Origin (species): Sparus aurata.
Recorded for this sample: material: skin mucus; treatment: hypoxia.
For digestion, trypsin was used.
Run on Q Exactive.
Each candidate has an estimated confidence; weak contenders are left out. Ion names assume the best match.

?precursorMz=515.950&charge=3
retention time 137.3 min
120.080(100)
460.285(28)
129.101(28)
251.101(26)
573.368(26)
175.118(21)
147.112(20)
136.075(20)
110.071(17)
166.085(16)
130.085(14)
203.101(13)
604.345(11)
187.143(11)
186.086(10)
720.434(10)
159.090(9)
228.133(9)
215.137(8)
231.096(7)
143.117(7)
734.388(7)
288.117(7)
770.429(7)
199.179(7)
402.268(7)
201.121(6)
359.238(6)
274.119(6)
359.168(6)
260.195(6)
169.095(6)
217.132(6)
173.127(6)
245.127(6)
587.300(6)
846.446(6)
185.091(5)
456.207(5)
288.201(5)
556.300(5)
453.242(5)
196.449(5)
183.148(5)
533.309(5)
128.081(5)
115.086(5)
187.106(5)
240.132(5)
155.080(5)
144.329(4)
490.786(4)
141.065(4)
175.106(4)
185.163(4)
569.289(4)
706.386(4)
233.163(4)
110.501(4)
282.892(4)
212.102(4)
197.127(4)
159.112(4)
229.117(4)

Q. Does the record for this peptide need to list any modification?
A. No, none.

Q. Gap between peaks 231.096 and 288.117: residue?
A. The observed gap, 57.021, agrees with the residue mass of glycine (G), 57.021.

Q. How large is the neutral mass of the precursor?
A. A neutral mass of 1544.828 Da follows from (m/z − 1.00728) × 3.

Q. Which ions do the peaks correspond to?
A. 129.101 (y1-H2O) | 130.085 (y1-NH3) | 147.112 (y1) | 203.101 (a2) | 231.096 (b2) | 260.195 (y2) | 288.117 (b3) | 402.268 (y4) | 533.309 (y5) | 569.289 (b6-H2O) | 587.300 (b6) | 604.345 (y6) | 846.446 (y8)

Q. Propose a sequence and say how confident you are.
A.
- TEGLSVLNQAMAAIK | secure

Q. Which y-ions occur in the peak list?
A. y1, y2, y4, y5, y6 and y8.

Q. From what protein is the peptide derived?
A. Eukaryotic translation initiation factor 2 subunit 1 (EIF2S1, A0A671U9T7), residues 245 to 259.

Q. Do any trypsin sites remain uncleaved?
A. None present.